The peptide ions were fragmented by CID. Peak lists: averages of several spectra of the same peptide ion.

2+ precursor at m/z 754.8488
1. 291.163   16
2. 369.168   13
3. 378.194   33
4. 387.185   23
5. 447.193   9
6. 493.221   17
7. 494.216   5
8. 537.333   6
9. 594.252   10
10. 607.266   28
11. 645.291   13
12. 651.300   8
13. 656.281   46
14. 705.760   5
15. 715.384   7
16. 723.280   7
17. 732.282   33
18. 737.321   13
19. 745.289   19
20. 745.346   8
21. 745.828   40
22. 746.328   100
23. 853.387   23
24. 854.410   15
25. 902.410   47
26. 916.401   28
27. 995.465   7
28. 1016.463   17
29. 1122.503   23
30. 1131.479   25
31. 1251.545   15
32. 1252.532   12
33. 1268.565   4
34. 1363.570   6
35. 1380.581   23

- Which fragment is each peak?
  [(291.16, "y(3)"), (378.19, "y(4)"), (493.22, "y(5)"), (656.28, "y(6)"), (902.41, "y(8)"), (1122.50, "y(10)"), (1251.55, "y(11)"), (1380.58, "y(12)"), (387.19, "b(3)"), (607.27, "b(5)"), (853.39, "b(7)"), (1016.46, "b(8)"), (1131.48, "b(9)"), (1363.57, "y(12)-NH3"), (369.17, "b(3)-H2O"), (745.83, "precursor-H2O++"), (746.33, "precursor-NH3++"), (494.22, "y(5) iso1"), (1252.53, "y(11) iso1")]

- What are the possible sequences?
  1. KEEGYFVYDSGSK - 0.99

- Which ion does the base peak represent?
  At m/z 746.328 the ion is precursor-NH3++, which denotes the whole peptide after loss of ammonia.